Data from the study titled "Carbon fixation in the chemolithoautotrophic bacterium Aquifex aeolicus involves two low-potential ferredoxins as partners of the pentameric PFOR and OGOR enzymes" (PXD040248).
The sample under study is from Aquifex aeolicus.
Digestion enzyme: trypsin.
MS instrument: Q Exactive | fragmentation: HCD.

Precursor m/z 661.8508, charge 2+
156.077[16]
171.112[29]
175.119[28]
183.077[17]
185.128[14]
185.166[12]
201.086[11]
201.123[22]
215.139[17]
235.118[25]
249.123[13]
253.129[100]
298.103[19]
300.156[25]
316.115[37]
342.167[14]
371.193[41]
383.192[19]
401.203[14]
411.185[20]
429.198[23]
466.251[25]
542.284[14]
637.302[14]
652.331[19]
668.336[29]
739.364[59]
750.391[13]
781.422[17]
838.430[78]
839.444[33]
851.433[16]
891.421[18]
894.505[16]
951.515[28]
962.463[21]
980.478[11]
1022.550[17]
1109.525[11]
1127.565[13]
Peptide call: GLEAIVSWPGHR picked at isotope +1
Confidence in the match: highly likely, 90%
Modifications: none
Bonds covered: 8 of 11
Observed mass: 1321.687 Da (M+1 peak)
Order taken from the database: G1-L2, P9-H11
Ion assignments:
156.077[16] <unknown>
171.112[29] <b2>
175.119[28] <y1>
183.077[17] <unknown>
185.128[14] <unknown>
185.166[12] <unknown>
201.086[11] <unknown>
201.123[22] <unknown>
215.139[17] <unknown>
235.118[25] <unknown>
249.123[13] <unknown>
253.129[100] <unknown>
298.103[19] <unknown>
300.156[25] <b3>
316.115[37] <unknown>
342.167[14] <unknown>
371.193[41] <b4>
383.192[19] <unknown>
401.203[14] <unknown>
411.185[20] <unknown>
429.198[23] <unknown>
466.251[25] <y4>
542.284[14] <unknown>
637.302[14] <unknown>
652.331[19] <y5>
668.336[29] <unknown>
739.364[59] <y6>
750.391[13] <unknown>
781.422[17] <unknown>
838.430[78] <y7>
839.444[33] <unknown>
851.433[16] <unknown>
891.421[18] <unknown>
894.505[16] <unknown>
951.515[28] <y8>
962.463[21] <unknown>
980.478[11] <unknown>
1022.550[17] <y9>
1109.525[11] <unknown>
1127.565[13] <unknown>